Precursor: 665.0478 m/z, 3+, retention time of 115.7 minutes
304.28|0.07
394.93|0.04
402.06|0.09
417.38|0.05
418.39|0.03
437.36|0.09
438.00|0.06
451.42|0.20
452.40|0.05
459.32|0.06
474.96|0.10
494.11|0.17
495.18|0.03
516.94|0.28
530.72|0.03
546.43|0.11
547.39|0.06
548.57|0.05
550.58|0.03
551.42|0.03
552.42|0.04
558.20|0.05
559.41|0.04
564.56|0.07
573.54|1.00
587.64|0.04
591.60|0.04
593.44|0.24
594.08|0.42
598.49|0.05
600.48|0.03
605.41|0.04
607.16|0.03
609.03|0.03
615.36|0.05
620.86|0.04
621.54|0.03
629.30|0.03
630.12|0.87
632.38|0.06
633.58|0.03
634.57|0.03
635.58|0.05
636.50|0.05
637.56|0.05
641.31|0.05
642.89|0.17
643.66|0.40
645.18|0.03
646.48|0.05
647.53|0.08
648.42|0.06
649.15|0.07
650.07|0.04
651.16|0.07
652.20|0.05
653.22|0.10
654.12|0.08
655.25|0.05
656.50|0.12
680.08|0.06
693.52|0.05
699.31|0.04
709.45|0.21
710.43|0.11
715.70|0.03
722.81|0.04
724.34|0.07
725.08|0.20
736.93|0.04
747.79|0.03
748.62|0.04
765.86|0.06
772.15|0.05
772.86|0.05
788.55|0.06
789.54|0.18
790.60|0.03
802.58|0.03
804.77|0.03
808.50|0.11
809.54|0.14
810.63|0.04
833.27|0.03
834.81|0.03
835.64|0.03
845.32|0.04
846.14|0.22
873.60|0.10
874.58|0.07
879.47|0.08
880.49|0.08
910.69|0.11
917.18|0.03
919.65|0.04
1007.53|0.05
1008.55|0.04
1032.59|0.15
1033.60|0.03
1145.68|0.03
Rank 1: [TMTpro]-VLEVGALQAVYELER [0.90]
Monoisotopic mass: 1992.1216 Da
Mass error: -0.0 ppm
Share of listed intensity explained: 19%
Bond coverage: 10 of 14
Protein match: DNA-directed RNA polymerase I subunit RPA1 (POLR1A, O95602)
Residues: 126-140
Order not shown by the fragments: V1-E3, V4-G5, E14-R15
Marked peaks:
304.28 y2
417.38 y3
546.43 y4
709.45 y5
808.50 y6
879.47 y7
1007.53 y8
646.48 b3
802.58 b5
402.06 b5++
873.60 b6
437.36 b6++
494.11 b7++
593.44 b9++
642.89 b10++
710.43 y5 M+1
874.58 b6 M+1

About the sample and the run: Taxon: Homo sapiens. Conditions of this sample: strain: HEK293T; material: cultured cells; extract: AHA-labelled newly synthesized proteins, streptavidin enrichment. Proteolytic enzyme: trypsin. The instrument in this experiment was Orbitrap Fusion Lumos; ions were fragmented by CID. Fragments were measured at unit resolution, so match them within 0.5 m/z.